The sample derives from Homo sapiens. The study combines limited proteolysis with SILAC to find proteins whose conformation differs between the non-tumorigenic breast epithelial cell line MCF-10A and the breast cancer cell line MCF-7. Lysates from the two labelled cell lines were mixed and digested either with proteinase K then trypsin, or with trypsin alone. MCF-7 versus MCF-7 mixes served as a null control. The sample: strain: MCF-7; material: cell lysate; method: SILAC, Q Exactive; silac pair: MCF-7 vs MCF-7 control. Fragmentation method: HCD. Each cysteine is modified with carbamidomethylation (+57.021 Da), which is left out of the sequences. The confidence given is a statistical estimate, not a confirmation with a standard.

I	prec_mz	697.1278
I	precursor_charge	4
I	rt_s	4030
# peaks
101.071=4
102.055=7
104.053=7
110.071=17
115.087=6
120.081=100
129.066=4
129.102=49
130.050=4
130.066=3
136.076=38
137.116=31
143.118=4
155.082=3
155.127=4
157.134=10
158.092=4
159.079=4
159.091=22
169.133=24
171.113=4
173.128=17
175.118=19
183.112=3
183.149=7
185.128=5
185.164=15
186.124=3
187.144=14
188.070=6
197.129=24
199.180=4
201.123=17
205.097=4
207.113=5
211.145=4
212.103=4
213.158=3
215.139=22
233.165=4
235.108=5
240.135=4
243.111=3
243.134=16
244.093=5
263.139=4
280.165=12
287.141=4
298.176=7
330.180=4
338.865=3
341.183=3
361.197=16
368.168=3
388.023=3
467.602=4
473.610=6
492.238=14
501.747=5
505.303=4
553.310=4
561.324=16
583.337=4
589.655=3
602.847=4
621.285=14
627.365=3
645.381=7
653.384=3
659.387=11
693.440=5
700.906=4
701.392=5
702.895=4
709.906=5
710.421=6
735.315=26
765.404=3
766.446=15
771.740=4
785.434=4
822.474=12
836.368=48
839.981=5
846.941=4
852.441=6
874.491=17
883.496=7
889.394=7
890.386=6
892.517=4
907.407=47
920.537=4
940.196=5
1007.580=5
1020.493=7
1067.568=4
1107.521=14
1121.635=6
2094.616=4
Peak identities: y1 +R 175.118, y2 +W 361.197, y3 +M 492.238, y4 +E 621.285, y5 +N 735.315, y5(2+) 368.168, y6 +T 836.368, y7 +A 907.407, y8 +L 1020.493, y9 +S 1107.521, b2 +PV 197.129, b6 693.440, b7 +E 822.474, b9 +GK 1007.580, b10 +N 1121.635, b10(2+) 561.324, b12(2+) +PV 659.387, b13(2+) +T 709.906, b13(3+) 473.610, b14(2+) +I 766.446, b15(2+) +F 839.981, b16(2+) +S 883.496, y1-NH3 158.092, y7-H2O 889.394, y7-NH3 890.386, y8-H2O(2+) 501.747, b13-H2O(2+) 700.906, b13-NH3(2+) 701.392, b16-H2O(2+) 874.491, a2 169.133, int. LA-CO 157.134, int. VT-CO 173.128, int. VT-H2O 183.112, int. LA 185.128, int. VL-CO 185.164, int. GK 186.124, int. TI-CO 187.144, int. VT 201.123, int. FS-CO 207.113, int. NP 212.103, int. VL 213.158, int. TI 215.139, int. FS 235.108, int. NE 244.093, int. PVT-H2O 280.165, int. PVT 298.176, imm. Q 101.071, imm. E 102.055, imm. M 104.053, imm. F 120.081, imm. W 159.091
Candidates, best first:
- PVLRQVEGKNPVTIFSLATNEMWR - confident
Chemical formula: C125H201N35O35S | Calculated mass: 2784.4745 Da | Precursor mass error: +2.7 ppm | Cleavages seen: 17 of 23 | Order not fixed by the main ion series: P1-V2, L3-V6, G8-K9, P11-V12